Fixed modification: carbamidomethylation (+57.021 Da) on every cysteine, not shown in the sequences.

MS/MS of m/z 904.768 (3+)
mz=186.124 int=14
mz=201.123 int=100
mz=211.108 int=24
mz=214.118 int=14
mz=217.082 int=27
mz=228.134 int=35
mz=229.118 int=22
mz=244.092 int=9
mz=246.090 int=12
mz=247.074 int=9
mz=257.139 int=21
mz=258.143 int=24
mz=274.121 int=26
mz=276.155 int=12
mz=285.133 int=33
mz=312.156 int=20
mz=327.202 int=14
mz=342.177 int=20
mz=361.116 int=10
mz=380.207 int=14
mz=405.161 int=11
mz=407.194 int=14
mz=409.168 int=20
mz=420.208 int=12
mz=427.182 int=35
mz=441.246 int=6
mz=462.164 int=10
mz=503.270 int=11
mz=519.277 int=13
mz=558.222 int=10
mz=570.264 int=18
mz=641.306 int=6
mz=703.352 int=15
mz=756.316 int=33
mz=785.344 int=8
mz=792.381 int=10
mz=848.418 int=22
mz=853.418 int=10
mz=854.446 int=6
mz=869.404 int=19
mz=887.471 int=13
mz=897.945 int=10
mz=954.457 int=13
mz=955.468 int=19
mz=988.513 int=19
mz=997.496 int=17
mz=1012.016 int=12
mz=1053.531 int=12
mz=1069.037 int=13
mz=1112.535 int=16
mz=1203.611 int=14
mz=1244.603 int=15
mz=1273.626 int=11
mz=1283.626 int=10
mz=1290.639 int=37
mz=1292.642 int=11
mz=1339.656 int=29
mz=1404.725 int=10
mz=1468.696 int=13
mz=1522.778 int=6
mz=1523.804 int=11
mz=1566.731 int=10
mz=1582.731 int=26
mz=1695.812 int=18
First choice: EVTDMNLNVINEGGIDKLGEYMEK picked at isotope +1
Match confidence: 50%
Other contenders: EVTDMNLN[Deamidated]VINEGGIDKLGEYMEK (prob. 40%)
Protein: Protein Niban 2 (NIBAN2, Q96TA1)
Protein positions: 368-391
Species: Homo sapiens
Measured neutral mass: 2711.282 Da (M+1 peak)
Assigned peaks (first sequence): [(186.124, "int NV-CO"), (201.123, "a2"), (211.108, "b2-H2O"), (214.118, "int NV"), (217.082, "int TD"), (228.134, "int NL"), (229.118, "b2"), (244.092, "int NE"), (246.090, "int MN"), (247.074, "int DM"), (258.143, "y2-H2O"), (276.155, "y2"), (312.156, "b3-H2O"), (327.202, "int LNV"), (342.177, "int NLN"), (361.116, "int DMN"), (407.194, "y3"), (427.182, "b4-H2O"), (441.246, "int NLNV"), (462.164, "int TDMN"), (558.222, "b5-H2O"), (570.264, "y4"), (756.316, "y6"), (785.344, "b7-H2O"), (848.418, "y15^2+"), (869.404, "y7"), (897.945, "y16^2+"), (997.496, "y8"), (1112.535, "y9"), (1339.656, "y12"), (1468.696, "y13"), (1582.731, "y14"), (1695.812, "y15")]

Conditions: The sample comes from Homo sapiens. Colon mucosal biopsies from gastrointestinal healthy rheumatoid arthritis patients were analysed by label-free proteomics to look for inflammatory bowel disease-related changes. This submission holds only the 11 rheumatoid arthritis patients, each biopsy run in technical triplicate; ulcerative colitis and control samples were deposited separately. Sample conditions: material: colon mucosa biopsy; clinical group: rheumatoid arthritis, gastrointestinal healthy; method: label-free LC-MS/MS, Q Exactive Plus, positive DDA. Digestion of the proteins employed trypsin. The spectra were recorded with HCD fragmentation.